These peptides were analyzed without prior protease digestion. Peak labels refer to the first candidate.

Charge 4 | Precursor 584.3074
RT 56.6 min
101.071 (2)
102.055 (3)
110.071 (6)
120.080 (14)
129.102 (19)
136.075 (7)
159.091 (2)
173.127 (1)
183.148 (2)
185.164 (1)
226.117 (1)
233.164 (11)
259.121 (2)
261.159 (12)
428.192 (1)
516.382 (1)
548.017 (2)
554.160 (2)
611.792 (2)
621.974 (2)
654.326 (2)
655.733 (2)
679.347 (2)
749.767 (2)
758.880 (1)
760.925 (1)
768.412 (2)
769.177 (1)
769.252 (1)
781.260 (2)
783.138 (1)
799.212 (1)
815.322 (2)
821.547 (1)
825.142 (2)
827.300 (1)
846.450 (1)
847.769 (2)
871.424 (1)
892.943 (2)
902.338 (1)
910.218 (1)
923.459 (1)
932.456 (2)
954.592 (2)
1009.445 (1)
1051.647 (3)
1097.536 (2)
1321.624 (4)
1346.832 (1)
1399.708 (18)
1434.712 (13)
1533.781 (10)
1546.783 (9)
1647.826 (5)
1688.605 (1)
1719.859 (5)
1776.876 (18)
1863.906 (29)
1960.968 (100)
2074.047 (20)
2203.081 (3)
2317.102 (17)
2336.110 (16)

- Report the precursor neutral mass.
  It is 2333.200 Da, since (m/z − 1.00728) × 4 gives that value.

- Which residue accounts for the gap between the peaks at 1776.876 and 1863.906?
  Between the peaks lies a gap of 87.030, matching serine (S), for which the residue mass is 87.032.

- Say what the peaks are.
  y8 1097.54 | y10 +SH 1321.62 | y11 +L 1434.71 | y12 +V 1533.78 | y13 +W 1719.86 | y14 +G 1776.88 | y15 +S 1863.91 | y15^2 932.46 | y15^3 621.97 | y16 +P 1960.97 | y16^3 654.33 | y17 +L 2074.05 | b2 +FL 261.16 | y12-17^2 758.88 | y15-18^2 923.46 | a2 233.16 | internal PSGW 428.19 | Imm-E 102.06 | Imm-H 110.07 | Imm-F 120.08 | Imm-Y 136.08 | Imm-W 159.09

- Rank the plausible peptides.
  FLLPSGWVLSHMENYKKRE, probability 99%

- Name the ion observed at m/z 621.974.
  That peak, m/z 621.974, is y15^3: the last 15 residues (SGWVLSHMENYKKRE), charge 3+.

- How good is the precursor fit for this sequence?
  The computed m/z is 584.3070; the error is therefore +0.6 ppm.